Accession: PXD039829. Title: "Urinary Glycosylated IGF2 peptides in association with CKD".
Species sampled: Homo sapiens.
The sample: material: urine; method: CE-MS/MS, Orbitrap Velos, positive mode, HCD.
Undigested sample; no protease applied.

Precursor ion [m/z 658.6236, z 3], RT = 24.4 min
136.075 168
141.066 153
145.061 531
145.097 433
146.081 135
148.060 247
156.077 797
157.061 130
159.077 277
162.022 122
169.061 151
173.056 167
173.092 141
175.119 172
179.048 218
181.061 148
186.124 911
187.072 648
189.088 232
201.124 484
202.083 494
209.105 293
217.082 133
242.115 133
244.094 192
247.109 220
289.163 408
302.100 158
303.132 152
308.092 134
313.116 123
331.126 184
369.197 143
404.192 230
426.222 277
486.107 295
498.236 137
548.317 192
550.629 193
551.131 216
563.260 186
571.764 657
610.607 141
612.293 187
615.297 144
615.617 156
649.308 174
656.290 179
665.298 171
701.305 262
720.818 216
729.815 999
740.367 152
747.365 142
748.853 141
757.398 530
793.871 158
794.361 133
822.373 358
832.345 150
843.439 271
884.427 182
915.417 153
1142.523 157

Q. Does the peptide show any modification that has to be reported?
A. No, none to report.

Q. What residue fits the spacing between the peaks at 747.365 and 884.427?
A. Delta = 137.062; match: histidine (H) (residue mass 137.059).

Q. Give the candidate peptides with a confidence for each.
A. SGGEGKGGSDGGGSHRKEGEE
How sure: near certain, 99%

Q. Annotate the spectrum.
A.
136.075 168 none
141.066 153 none
145.061 531 b2
145.097 433 none
146.081 135 none
148.060 247 y1
156.077 797 none
157.061 130 none
159.077 277 none
162.022 122 none
169.061 151 none
173.056 167 none
173.092 141 none
175.119 172 none
179.048 218 none
181.061 148 none
186.124 911 none
187.072 648 none
189.088 232 none
201.124 484 none
202.083 494 b3
209.105 293 none
217.082 133 none
242.115 133 none
244.094 192 GGE internal
247.109 220 none
289.163 408 none
302.100 158 none
303.132 152 a4
308.092 134 none
313.116 123 b4-H2O
331.126 184 b4
369.197 143 none
404.192 230 none
426.222 277 none
486.107 295 none
498.236 137 b6-H2O
548.317 192 none
550.629 193 none
551.131 216 none
563.260 186 none
571.764 657 y11++
610.607 141 y19+++
612.293 187 none
615.297 144 none
615.617 156 none
649.308 174 none
656.290 179 none
665.298 171 none
701.305 262 y14++
720.818 216 none
729.815 999 y15++
740.367 152 none
747.365 142 y6
748.853 141 none
757.398 530 none
793.871 158 none
794.361 133 none
822.373 358 y17++
832.345 150 b10
843.439 271 none
884.427 182 y7
915.417 153 none
1142.523 157 y11